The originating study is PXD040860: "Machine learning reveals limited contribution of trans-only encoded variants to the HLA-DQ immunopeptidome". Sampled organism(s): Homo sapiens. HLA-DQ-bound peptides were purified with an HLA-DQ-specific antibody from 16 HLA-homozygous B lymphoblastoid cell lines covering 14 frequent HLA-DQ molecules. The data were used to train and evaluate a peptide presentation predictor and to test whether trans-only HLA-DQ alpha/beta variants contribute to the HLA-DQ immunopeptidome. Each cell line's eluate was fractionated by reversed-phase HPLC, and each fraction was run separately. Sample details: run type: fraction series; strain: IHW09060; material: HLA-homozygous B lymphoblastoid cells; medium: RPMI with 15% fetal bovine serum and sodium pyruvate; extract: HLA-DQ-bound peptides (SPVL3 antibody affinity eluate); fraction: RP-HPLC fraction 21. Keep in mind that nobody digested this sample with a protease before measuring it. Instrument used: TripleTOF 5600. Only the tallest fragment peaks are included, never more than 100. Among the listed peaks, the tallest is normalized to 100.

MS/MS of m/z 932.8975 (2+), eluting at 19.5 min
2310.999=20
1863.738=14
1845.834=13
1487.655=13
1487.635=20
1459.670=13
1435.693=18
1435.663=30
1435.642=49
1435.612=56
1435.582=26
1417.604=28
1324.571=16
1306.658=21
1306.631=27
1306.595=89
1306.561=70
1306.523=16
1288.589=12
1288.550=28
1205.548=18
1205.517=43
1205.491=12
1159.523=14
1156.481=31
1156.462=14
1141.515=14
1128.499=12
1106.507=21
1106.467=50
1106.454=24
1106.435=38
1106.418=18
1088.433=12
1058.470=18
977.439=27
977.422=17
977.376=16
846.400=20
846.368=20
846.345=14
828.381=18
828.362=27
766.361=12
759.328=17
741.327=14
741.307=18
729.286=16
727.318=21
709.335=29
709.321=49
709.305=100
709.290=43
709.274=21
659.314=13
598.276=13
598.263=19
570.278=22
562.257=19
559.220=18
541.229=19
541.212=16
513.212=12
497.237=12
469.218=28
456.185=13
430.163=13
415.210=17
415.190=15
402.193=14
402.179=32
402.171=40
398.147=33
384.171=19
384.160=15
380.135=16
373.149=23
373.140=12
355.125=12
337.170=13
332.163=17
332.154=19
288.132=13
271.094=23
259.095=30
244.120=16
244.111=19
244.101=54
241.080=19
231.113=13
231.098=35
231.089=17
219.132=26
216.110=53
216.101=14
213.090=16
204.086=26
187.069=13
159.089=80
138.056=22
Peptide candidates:
  GEGWETVEMHPAYTEE 0.99
PTMs: none
Molecular formula: C81H113N19O30S
Calculated mass: 1863.7621 Da
Precursor mass error: +9.8 ppm
Share of listed intensity explained: 39%
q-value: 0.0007
Source protein: Nucleobindin-1 (NUCB1, Q02818)
Position in protein: 330-345
Species: Homo sapiens
Measured neutral mass: 1863.780 Da
Identified fragments: y6 709.305; W immonium 159.089; y11 1306.561; y12 1435.612; b3 244.101; y10 1205.517; EMH internal 398.147; a4 402.179; b10 1156.481; y2-H2O 259.095; HPAY internal 469.218; y11-H2O 1288.550; y12-H2O 1417.604; y7-H2O 828.362; y9 1106.454; EGW internal 373.149; y7 846.368; b13 1487.635; PAYTE internal 562.257; b5 559.220; PAY internal 332.163; b7 759.328; y8 977.422; y4 541.212; EMH-H2O internal 380.135; b12 1324.571; a3 216.101; b7-H2O 741.327; b4 430.163; b2 187.069; a10 1128.499; y9-H2O 1088.433